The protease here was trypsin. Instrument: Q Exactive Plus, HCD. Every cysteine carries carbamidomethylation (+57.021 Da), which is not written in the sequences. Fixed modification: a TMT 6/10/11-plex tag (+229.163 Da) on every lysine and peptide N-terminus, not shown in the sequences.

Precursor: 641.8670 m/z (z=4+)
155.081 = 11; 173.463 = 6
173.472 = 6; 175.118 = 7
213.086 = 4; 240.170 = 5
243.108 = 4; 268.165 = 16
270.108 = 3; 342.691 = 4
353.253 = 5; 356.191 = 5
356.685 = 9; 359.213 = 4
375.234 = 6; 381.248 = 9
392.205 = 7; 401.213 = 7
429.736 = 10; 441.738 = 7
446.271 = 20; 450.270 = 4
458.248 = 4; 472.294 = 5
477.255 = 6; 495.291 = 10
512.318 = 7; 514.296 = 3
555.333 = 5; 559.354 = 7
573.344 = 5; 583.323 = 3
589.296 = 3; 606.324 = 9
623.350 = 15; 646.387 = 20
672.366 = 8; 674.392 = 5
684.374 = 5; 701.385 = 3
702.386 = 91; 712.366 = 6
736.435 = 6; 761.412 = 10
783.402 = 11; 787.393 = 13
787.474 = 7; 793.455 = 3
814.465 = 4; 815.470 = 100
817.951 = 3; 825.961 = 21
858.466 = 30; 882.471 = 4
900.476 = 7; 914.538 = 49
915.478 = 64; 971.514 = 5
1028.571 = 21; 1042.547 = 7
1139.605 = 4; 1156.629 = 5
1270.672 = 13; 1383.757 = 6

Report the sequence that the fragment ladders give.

The precursor at m/z 641.8670 with charge 4+ has a neutral mass of 2563.439 Da.

y series, read from the C-terminus, beginning at water plus a proton (19.018):
y1 175.118: +156.100 = R
y3 375.234: +200.116 = maybe L/I + S, or T + V; order not shown
y4 446.271: +71.037 = A
y5 559.354: +113.083 = L/I
y6 646.387: +87.033 = S
y7 761.412: +115.025 = D
y8 858.466: +97.054 = P
y10 1028.571: +170.105 = maybe A + V, or G + L/I; order not shown
y11 1156.629: +128.058 = Q
y12 1270.672: +114.043 = N
y13 1383.757: +113.085 = L/I
From the final y ion to the whole peptide (MH+): 1180.69 = a gap, left open

b series | from N-terminus | start H+ (1.007):
b1 359.213: +358.206 = E with the terminal +229.16
b2 472.294: +113.081 = L/I
b3 573.344: +101.050 = T
b4 702.386: +129.042 = E
b5 815.470: +113.084 = L/I
b6 914.538: +99.068 = V

Across the two ladders, b 914.538 to the complement of y 1383.757: 267.16 = a gap, left open

So far the sequence reads ELTELV(267.16 Da)LNQ(170.105 Da)PDSLA(200.116 Da)R, with masses in place of the unread parts. Leu and Ile weigh the same, so both are written L.

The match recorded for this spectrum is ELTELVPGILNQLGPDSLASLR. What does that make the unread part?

PGI accounts for the 267.16 gap (calc. 267.158).
LG accounts for the 170.105 gap (calc. 170.106).
SL accounts for the 200.116 gap (calc. 200.116).
Its calculated mass is 2563.442 Da, and the precursor gives 2563.439.

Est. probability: 99%
Peak annotations:
mz,ion
155.081,int. PG
175.118,y1
213.086,int. PD
243.108,int. NQ
268.165,int. PGI
270.108,int. GPD
356.191,int. LNQ
359.213,b1
375.234,y3
381.248,int. PGIL
429.736,y8++
446.271,y4
458.248,y9++
472.294,b2
495.291,int. PGILN
555.333,b3-H2O
559.354,y5
573.344,b3
623.350,int. PGILNQ
646.387,y6
674.392,a4
684.374,b4-H2O
702.386,b4
761.412,y7
787.474,a5
815.470,b5
825.961,y16++
858.466,y8
914.538,b6
1028.571,y10
1139.605,y11-NH3
1156.629,y11
1270.672,y12
1383.757,y13